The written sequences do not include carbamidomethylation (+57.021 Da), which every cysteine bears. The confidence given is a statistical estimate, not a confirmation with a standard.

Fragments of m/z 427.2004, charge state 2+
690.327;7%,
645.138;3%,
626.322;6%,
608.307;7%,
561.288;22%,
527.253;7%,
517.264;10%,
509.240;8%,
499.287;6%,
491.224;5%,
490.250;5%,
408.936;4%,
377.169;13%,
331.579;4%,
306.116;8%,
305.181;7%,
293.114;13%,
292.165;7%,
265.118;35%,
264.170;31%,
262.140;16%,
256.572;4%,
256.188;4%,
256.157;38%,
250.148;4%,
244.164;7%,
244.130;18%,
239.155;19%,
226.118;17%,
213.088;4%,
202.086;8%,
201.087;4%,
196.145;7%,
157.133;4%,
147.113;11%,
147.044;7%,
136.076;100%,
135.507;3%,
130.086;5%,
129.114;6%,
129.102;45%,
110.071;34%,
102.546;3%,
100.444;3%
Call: YEALDKD
Estimated probability: 0.99
Next best: none
Modified residues: none; Explained intensity: 39%; Bonds covered: 5 of 6; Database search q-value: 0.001; Species: Saccharomyces cerevisiae; Cleavage: one end was not made by the enzyme; Residues whose order the peaks leave open: K6-D7
Peak identities: Y immonium 136.076 | a2 265.118 | y5 561.288 | y2-18 244.130 | y2 262.140 | y3 377.169 | b2 293.114 | y6 690.327 | y4 490.250

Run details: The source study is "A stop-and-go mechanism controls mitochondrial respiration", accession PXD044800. The sample under study is from Saccharomyces cerevisiae. Experimental condition: material: mitochondria. Digestion was done with trypsin. Acquisition was done on Orbitrap Exploris 480.